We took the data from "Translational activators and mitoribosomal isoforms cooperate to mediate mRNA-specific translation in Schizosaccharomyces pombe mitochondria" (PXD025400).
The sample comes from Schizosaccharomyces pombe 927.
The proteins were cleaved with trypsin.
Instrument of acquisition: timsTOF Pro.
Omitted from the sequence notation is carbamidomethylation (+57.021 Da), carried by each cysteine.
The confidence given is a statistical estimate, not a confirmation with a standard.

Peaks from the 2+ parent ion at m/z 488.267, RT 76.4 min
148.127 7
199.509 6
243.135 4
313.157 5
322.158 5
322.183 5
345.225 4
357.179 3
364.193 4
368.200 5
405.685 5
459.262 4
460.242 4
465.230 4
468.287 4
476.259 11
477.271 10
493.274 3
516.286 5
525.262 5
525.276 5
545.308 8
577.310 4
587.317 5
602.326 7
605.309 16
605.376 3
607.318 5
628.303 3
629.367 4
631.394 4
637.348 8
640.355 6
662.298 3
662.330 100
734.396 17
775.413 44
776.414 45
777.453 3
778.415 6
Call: SIIGELMGR
Posterior probability: 0.98
Modified residues: none
Formula: C41H74N12O13S
Matched intensity: 44%
Bond coverage: 4 of 8
Source protein: Pyruvate dehydrogenase E1 component subunit alpha, mitochondrial (pda1, Q10489)
Location: 150-158
Neutral mass: 974.519 Da
Residues the ladder does not order: S1-I2, L6-R9
Assignments:
148.127 7 ?
199.509 6 ?
243.135 4 EL internal
313.157 5 ?
322.158 5 ?
322.183 5 ?
345.225 4 ?
357.179 3 ?
364.193 4 ?
368.200 5 ?
405.685 5 ?
459.262 4 ?
460.242 4 ?
465.230 4 ?
468.287 4 ?
476.259 11 y4
477.271 10 ?
493.274 3 ?
516.286 5 ?
525.262 5 ?
525.276 5 ?
545.308 8 ?
577.310 4 ?
587.317 5 ?
602.326 7 ?
605.309 16 y5
605.376 3 ?
607.318 5 ?
628.303 3 ?
629.367 4 ?
631.394 4 ?
637.348 8 ?
640.355 6 ?
662.298 3 ?
662.330 100 y6
734.396 17 ?
775.413 44 y7
776.414 45 ?
777.453 3 ?
778.415 6 ?